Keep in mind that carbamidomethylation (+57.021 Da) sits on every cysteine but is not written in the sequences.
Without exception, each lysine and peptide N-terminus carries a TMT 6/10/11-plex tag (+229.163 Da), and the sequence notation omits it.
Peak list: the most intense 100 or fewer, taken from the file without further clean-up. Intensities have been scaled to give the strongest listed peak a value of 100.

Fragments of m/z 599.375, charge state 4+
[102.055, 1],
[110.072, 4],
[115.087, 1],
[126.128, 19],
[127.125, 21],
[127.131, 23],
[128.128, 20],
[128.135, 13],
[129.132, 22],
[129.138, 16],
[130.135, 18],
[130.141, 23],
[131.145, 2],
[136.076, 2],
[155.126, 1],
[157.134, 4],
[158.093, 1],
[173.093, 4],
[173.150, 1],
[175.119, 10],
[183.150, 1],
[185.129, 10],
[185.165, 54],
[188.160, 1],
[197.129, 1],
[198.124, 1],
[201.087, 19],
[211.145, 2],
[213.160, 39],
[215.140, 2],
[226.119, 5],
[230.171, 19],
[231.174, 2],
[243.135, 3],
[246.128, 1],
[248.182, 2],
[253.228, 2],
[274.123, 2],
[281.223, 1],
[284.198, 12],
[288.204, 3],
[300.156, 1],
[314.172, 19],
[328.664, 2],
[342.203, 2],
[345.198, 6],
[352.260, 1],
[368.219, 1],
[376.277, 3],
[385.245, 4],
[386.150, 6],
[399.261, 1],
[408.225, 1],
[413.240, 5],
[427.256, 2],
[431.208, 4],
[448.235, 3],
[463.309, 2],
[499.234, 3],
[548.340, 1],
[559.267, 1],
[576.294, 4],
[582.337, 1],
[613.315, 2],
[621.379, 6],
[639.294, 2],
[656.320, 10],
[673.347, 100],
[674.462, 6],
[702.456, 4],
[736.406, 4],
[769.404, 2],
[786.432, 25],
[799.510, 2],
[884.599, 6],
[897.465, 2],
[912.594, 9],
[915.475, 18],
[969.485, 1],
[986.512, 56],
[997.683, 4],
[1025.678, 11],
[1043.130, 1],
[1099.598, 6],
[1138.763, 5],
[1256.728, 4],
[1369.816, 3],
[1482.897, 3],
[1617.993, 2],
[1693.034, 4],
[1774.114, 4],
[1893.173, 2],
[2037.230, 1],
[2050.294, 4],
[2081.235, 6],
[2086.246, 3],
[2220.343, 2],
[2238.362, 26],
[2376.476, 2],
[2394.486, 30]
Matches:
1. DKPLIIYKN(+0.98)GTSK [highly likely]
Molecular formula: C99[13C]16H192N20[15N]4O29
Theoretical neutral mass: 2393.4705 Da
Matched intensity: 38%
Cleavages seen: 10 of 12
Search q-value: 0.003
Protein match: Scinderin (SCIN, Q9Y6U3)
Species: Homo sapiens
Measured neutral mass: 2393.471 Da
Order taken from the database: Y7-K8, G10-T11
Identified fragments: 376.277 is y1 | 463.309 is y2 | 621.379 is y4 | 736.406 is y5 | 1256.728 is y7 | 1369.816 is y8 | 1482.897 is y9 | 1693.034 is y11 | 2050.294 is y12 | 345.198 is b1 | 702.456 is b2 | 799.510 is b3 | 912.594 is b4 | 1025.678 is b5 | 1138.763 is b6 | 1774.114 is b9 | 674.462 is a2 | 884.599 is a4 | 997.683 is a5 | 2394.486 is parent | 136.076 is Imm-Y | 230.171 is intact tag | 126.128 is reporter | 127.125 is reporter | 127.131 is reporter | 128.128 is reporter | 128.135 is reporter | 129.132 is reporter | 129.138 is reporter | 130.135 is reporter | 130.141 is reporter | 131.145 is reporter | 231.174 is intact tag iso1

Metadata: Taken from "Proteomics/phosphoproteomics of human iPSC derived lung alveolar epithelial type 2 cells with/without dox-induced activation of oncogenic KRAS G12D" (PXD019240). The sample was sourced from Homo sapiens. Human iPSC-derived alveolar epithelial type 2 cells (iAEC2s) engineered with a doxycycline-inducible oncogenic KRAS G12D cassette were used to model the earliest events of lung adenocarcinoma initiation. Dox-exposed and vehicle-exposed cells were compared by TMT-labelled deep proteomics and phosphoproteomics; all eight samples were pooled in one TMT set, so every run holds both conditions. The proteins had been digested by trypsin. Note that the instrument was Q Exactive HF-X. Peaks come from MaxQuant's processed lists, in which most multiply charged fragments are given as 1+.